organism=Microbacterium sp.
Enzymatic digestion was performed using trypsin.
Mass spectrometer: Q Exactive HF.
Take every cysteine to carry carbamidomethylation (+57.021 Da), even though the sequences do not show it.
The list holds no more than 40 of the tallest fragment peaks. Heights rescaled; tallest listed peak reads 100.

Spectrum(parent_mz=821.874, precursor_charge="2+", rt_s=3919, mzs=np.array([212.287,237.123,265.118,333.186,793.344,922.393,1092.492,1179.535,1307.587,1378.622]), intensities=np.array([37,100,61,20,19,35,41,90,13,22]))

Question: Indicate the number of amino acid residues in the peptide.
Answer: Peptide length = 15 residues.

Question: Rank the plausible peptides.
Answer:
- TYAQSGLEEMAEGTR - near certain, 99%

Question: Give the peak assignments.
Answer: 237.123: a2, 265.118: b2, 333.186: y3, 793.344: y7, 922.393: y8, 1092.492: y10, 1179.535: y11, 1307.587: y12, 1378.622: y13

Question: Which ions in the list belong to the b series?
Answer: b2.

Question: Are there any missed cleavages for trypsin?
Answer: No missed sites.